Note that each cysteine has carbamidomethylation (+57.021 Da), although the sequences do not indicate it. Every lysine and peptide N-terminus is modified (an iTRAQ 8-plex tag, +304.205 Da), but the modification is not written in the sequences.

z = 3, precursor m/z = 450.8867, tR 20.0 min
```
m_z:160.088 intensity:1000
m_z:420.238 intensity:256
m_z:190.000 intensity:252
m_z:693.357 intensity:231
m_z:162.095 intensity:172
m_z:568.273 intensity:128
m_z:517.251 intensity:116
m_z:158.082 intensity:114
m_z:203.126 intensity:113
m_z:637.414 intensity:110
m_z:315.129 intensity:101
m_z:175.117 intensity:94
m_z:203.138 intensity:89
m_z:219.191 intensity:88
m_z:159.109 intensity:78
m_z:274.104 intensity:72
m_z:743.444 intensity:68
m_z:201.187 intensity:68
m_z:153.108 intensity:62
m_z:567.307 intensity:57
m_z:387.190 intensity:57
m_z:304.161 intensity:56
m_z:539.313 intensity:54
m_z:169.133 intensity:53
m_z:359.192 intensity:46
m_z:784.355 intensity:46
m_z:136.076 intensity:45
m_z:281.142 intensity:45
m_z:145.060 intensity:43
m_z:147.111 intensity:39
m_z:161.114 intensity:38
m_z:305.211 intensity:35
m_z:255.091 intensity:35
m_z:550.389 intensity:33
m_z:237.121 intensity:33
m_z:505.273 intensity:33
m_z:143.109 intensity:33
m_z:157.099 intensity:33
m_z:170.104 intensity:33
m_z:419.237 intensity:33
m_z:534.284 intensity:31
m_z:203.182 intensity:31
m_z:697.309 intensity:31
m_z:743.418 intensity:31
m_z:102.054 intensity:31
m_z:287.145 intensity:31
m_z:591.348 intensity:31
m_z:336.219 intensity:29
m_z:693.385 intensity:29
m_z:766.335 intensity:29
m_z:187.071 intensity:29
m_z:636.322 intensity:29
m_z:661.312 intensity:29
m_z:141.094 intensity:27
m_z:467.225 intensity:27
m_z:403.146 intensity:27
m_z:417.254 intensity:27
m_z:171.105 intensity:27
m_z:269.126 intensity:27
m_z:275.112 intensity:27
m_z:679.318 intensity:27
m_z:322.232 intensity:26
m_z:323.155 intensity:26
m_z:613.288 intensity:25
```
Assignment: DFSETYER (near certain, 99%)
Elemental formula: C52[13C]7H87N14[15N]O21; Calculated mass: 1349.6406 Da; Precursor error: -1.7 ppm; Matched intensity: 19%; Bond coverage: 7 of 7; From protein: Protein HEXIM1 (Hexim1, Q8R409); Position in protein: 263-270; Species: Mus musculus; Observed mass: 1349.638 Da; Order not fixed by the main ion series: none
Fragment assignments: 102.054 [immonium E]; 136.076 [immonium Y]; 175.117 [y1]; 304.161 [y2]; 305.211 [tag ion]; 420.238 [b1]; 467.225 [y3]; 539.313 [a2]; 567.307 [b2]; 568.273 [y4]; 636.322 [b3-H2O]; 697.309 [y5]; 766.335 [y6-H2O]; 784.355 [y6]

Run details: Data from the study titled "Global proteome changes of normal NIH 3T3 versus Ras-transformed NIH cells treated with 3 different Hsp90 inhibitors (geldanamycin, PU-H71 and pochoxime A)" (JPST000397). Sample source (organism): Mus musculus. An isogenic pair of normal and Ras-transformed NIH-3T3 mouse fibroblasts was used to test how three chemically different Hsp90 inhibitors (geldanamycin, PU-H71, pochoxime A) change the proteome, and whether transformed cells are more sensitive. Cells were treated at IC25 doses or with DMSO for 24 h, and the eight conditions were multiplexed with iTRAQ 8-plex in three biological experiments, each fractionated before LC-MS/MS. Sample details: material: cultured fibroblast cells; time: 24 h treatment; medium: DMEM with 10% fetal bovine serum; mixed in run: normal NIH-3T3 and Ras-transformed NIH-3T3 cells treated with vehicle (DMSO), geldanamycin, PU-H71 or pochoxime A. The proteins had been digested by trypsin. These spectra were measured on TripleTOF 5600.